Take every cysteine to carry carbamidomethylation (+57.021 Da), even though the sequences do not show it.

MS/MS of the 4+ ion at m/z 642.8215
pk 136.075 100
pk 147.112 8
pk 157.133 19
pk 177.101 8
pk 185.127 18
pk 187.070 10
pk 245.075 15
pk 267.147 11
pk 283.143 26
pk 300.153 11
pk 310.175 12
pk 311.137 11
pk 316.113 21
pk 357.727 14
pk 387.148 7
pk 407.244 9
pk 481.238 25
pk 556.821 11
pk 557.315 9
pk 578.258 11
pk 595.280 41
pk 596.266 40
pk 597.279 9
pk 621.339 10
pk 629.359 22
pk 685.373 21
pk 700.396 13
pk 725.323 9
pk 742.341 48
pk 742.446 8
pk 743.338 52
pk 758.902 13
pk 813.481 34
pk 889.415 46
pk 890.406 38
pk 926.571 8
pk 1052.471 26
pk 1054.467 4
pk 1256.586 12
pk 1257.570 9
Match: KKSADVLALADEAGFYFFNGNYK (0.99)
Theoretical neutral mass: 2567.2696 Da; Bond coverage: 15 of 22; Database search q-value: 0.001; Protein: ADAMTS-like protein 2 (Adamtsl2, Q7TSK7); Protein positions: 248-270; Protein's organism: Mus musculus; Neutral mass: 2567.257 Da; Order not fixed by the main ion series: K1-V6, A10-D11, G20-N21
Annotated peaks: y1 (147.112), y2 (310.175), y4 (481.238), y5 (595.280), y6 (742.341), y7 (889.415), y8 (1052.471), y10 (1256.586), b6 (629.359), b7 (742.446), b8 (813.481), b8²⁺ (407.244), b9 (926.571), b11²⁺ (556.821), b12²⁺ (621.339), b14²⁺ (685.373), b15²⁺ (758.902), y5-NH3 (578.258), y6-NH3 (725.323), LA-CO internal (157.133), LA internal (185.127), AD internal (187.070), DE internal (245.075), FY-CO internal (283.143), LAD internal (300.153), FY internal (311.137), ADE internal (316.113), ADEA internal (387.148), Y immonium (136.075)

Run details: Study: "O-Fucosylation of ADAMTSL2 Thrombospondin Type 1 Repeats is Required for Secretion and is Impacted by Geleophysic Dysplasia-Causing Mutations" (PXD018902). Species of origin: Mus musculus. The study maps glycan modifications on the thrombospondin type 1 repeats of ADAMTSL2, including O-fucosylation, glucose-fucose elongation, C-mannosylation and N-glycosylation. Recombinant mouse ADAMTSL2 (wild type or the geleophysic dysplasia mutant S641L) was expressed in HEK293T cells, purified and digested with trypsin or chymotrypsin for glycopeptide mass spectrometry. Ni-NTA-purified ADAMTSL2-Myc-6xHis denatured in urea, reduced with TCEP, alkylated with iodoacetamide, digested with trypsin or chymotrypsin, ZipTip desalted; nano-LC C18 30 min gradient, Q Exactive positive mode, top-10 HCD data-dependent MS/MS. The sample: strain: HEK293T (expression host); material: purified recombinant ADAMTSL2-Myc-6xHis protein. The peptides come from proteins digested with trypsin. Instrument: Q Exactive (fragmentation by HCD).